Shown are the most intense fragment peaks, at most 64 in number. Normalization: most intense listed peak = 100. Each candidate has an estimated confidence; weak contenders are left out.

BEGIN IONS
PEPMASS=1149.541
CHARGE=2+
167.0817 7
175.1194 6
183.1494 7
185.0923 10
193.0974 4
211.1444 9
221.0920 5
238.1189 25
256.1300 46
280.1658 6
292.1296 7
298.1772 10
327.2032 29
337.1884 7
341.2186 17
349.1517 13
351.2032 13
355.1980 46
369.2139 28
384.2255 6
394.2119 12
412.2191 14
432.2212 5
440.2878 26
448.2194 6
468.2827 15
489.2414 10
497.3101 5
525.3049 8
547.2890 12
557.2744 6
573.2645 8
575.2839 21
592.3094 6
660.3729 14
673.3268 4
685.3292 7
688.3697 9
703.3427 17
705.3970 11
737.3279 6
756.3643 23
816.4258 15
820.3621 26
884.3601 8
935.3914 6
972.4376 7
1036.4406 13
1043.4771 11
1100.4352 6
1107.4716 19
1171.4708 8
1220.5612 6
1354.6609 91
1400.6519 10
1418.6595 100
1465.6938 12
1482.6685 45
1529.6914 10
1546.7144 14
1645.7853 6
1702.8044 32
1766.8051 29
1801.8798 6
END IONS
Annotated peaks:
y1	175.1194
a2	183.1494
b2	211.1444
int PSA-H2O	238.1189
int PSA	256.1300
b3-H2O	280.1658
b3	298.1772
a4	341.2186
int GYQ	349.1517
b4-H2O	351.2032
int PSAV	355.1980
b4	369.2139
int PSAVG	412.2191
y3	432.2212
a5	440.2878
int VGYQ	448.2194
b5	468.2827
a6	497.3101
b6	525.3049
int PSAVGY	575.2839
a7	660.3729
y6-CH4SO	673.3268
b7	688.3697
y6	737.3279
b8	816.4258
y7-CH4SO	820.3621
y7	884.3601
y8-CH4SO	935.3914
y9-CH4SO	1036.4406
y9	1100.4352
y10-CH4SO	1107.4716
y10	1171.4708
y11-CH4SO	1220.5612
y13-CH4SO	1418.6595
y13	1482.6685
y14-CH4SO	1546.7144
b17-NH3	1702.8044
y16-CH4SO	1766.8051
Peptide candidates:
* IPSAVGYQPTLATDM(+15.99)GTM(+15.99)QER (firm)
Formula: C96H156N26O35S2; Monoisotopic mass: 2297.0668 Da; Share of listed intensity explained: 67%; Cleavages seen: 13 of 20; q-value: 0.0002; Precursor neutral mass: 2297.067 Da

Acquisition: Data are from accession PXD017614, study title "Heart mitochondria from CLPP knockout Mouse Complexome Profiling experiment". Organism of origin: Mus musculus. Conditions of this sample: material: heart mitochondria; extract: digitonin, BN-PAGE gel slices. The enzyme used for digestion was trypsin. The peptides were measured on Q Exactive. Fragment m/z values are singly charged equivalents where a charge could be assigned, and as recorded otherwise.